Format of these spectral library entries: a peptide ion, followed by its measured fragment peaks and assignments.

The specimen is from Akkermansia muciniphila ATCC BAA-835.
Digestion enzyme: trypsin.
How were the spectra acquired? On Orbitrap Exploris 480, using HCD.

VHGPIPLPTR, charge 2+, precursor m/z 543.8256
110.071 : 13.4 (imm(H))
120.081 : 1.3
129.102 : 5.7
136.076 : 2.0
155.081 : 1.6 (int GP)
159.092 : 1.3
164.118 : 1.9
166.061 : 19.5
175.119 : 4.6 (y1)
193.108 : 1.9
195.088 : 5.9 (int HG)
209.140 : 11.3 (a2)
220.108 : 13.6
237.135 : 44.0 (b2)
269.107 : 1.6
294.156 : 12.3 (b3)
356.193 : 3.2 (y3-NH3)
373.221 : 2.7 (y3)
405.225 : 1.9 (int HGPI)
441.262 : 1.3
476.302 : 1.6 (a5)
494.290 : 33.9 (y9^2+)
499.286 : 2.1
504.294 : 2.9 (b5)
526.307 : 13.9
534.337 : 1.3
534.830 : 2.3
535.320 : 1.5
566.334 : 2.1 (y5-NH3)
583.357 : 20.4 (y5)
696.443 : 1.5 (y6)
714.425 : 2.0 (b7)
731.377 : 3.2
793.494 : 27.6 (y7)
818.491 : 1.8
833.493 : 2.5 (y8-NH3)
846.405 : 1.4
850.351 : 1.4
850.515 : 100.0 (y8)
932.345 : 1.6
Probability correct: 99%

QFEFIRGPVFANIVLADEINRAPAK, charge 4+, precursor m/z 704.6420
101.071 : 15.3 (a1)
110.071 : 15.9
120.081 : 78.5 (imm(F))
129.102 : 31.2 (y1-H2O)
136.076 : 16.4
147.113 : 13.4 (y1)
231.113 : 22.2
248.140 : 18.5 (a2)
315.203 : 16.7 (y3)
388.155 : 14.8
542.792 : 23.8 (y10^2+)
547.285 : 15.1
599.333 : 42.5 (y11^2+)
648.866 : 50.4 (y12^2+)
656.385 : 15.8 (y6)
694.860 : 56.5 (b12-H2O^2+)
700.141 : 58.0 (parent-H2O^4+)
700.386 : 100.0 (parent-NH3^4+)
700.634 : 67.6 (parent-NH3^4+ isotope)
700.879 : 40.6 (parent-NH3^4+ 2nd isotope)
749.396 : 16.4
751.400 : 30.9 (b13-H2O^2+)
762.431 : 20.7 (y14^2+)
769.453 : 14.9
772.068 : 24.8
797.948 : 14.5 (y15^2+)
800.939 : 15.3 (b14-H2O^2+)
801.432 : 17.1 (b14-NH3^2+)
804.438 : 16.9
804.787 : 15.4
847.477 : 20.7 (y23^3+)
861.429 : 18.1 (b7-NH3)
862.442 : 21.7
871.477 : 18.2 (y16^2+)
898.512 : 14.6 (y8)
1013.538 : 35.7 (y9)
1057.548 : 37.3 (b9-NH3)
1084.577 : 36.4 (y10)
1197.659 : 32.3 (y11)
1204.612 : 13.7 (b10-NH3)
Probability correct: 99%